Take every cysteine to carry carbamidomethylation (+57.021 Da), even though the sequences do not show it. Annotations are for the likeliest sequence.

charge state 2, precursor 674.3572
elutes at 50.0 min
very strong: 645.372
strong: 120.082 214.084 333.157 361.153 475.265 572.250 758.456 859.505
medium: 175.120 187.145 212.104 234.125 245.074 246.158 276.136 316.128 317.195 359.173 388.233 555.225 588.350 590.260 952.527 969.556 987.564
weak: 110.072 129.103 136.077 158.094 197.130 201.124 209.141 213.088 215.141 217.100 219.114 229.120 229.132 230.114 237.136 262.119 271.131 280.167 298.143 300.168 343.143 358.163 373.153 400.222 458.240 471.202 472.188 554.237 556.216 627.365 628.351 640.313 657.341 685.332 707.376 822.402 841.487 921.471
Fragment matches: 175.120 is y1, 246.158 is y2, 317.195 is y3, 388.233 is y4, 475.265 is y5, 588.350 is y6, 645.372 is y7, 758.456 is y8, 859.505 is y9, 987.564 is y10, 214.084 is b2, 361.153 is b3, 590.260 is b5, 158.094 is y1-NH3, 229.132 is y2-NH3, 300.168 is y3-NH3, 458.240 is y5-NH3, 627.365 is y7-H2O, 628.351 is y7-NH3, 841.487 is y9-H2O, 969.556 is y10-H2O, 343.143 is b3-H2O, 471.202 is b4-H2O, 472.188 is b4-NH3, 572.250 is b5-H2O, 685.332 is b6-H2O, 333.157 is a3, 187.145 is int. TI-CO, 197.130 is int. TI-H2O, 201.124 is int. LS, 212.104 is int. QT-H2O, 215.141 is int. TI, 230.114 is int. QT, 234.125 is int. NF-CO, 262.119 is int. NF, 276.136 is int. FQ, 400.222 is int. QTIG, 120.082 is Imm-F
First choice: (ac)-GNFQTIGLSAAAR
How sure: high, 99%
Mods: acetylation on the N-terminus
Elemental formula: C58H94N18O19
Monoisotopic mass: 1346.6943 Da
Error: +4.1 ppm
Share of listed intensity explained: 84%
Measured neutral mass: 1346.700 Da

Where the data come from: organism=Homo sapiens. Digestion: trypsin. How were the ions fragmented? By HCD.